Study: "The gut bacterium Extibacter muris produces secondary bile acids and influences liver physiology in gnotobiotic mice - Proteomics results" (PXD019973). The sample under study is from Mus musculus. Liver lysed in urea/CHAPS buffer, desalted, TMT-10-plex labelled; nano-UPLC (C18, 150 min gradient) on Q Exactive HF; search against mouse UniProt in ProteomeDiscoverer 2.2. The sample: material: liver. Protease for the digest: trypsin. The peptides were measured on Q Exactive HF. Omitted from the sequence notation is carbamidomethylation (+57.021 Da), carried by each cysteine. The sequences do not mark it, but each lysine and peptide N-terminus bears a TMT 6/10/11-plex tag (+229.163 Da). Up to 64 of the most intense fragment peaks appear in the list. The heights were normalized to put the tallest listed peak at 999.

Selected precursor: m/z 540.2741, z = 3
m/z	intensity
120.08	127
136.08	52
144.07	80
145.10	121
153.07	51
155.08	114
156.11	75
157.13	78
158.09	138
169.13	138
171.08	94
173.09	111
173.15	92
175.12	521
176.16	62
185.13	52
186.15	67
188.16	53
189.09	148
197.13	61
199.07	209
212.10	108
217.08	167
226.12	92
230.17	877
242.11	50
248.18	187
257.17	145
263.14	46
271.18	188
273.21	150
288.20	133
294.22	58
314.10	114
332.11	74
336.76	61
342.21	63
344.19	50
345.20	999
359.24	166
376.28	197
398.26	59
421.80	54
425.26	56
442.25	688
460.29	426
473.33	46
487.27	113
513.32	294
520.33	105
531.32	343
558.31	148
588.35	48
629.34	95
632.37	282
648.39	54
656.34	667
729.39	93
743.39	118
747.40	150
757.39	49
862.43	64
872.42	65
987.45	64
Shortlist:
1. DPVDTDDTATALR: 0.99
Calculated mass: 1617.8049 Da; Mass error: -2.7 ppm; Intensity explained: 73%; Bonds covered: 11 of 12; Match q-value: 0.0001; Protein: Peroxisomal coenzyme A diphosphatase NUDT7 (Nudt7, Q99P30); Position in protein: 79-91; Organism: Mus musculus
Ion assignments: 145.10 = internal TA-28; 155.08 = internal TA-18; 157.13 = internal AL-28; 158.09 = y1-17; 169.13 = internal PV-28; 173.09 = internal TA; 175.12 = y1; 185.13 = internal AL; 189.09 = internal DT-28; 197.13 = internal PV; 199.07 = internal DT-18; 217.08 = internal DT; 230.17 = tag ion; 271.18 = y2-17; 288.20 = y2; 314.10 = internal DTD-18; 332.11 = internal DTD; 342.21 = y3-17; 345.20 = b1; 359.24 = y3; 442.25 = b2; 460.29 = y4; 513.32 = a3; 531.32 = y5; 632.37 = y6; 656.34 = b4; 729.39 = y7-18; 747.40 = y7; 757.39 = b5; 862.43 = y8; 872.42 = b6; 987.45 = b7